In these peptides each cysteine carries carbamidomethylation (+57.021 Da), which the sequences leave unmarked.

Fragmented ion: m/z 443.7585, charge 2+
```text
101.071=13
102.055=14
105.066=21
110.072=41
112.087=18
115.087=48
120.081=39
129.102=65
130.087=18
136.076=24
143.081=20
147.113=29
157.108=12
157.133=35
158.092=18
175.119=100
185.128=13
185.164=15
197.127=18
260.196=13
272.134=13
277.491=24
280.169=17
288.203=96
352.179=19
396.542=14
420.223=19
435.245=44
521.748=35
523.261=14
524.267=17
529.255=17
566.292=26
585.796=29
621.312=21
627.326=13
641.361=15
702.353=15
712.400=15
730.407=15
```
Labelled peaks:
175.119	y1 +R
730.407	y6
641.361	b5
712.400	b6 +A
157.108	y1-H2O
158.092	y1-NH3
435.245	precursor-NH3²⁺
102.055	Imm-E
112.087	Imm-R-NH3
ID: REELLAR
Confidence: possible
Could also be: RLEEALR (unlikely); RDVLDLR (unlikely)
Neutral mass: 885.502 Da

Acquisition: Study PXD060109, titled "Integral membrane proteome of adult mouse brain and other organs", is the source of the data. The origin of the sample is Mus musculus. Conditions of this sample: genotype: wild type; material: intestine; extract: integral membrane fraction (carbonate-extracted); time: adult. Proteolysis was carried out with trypsin.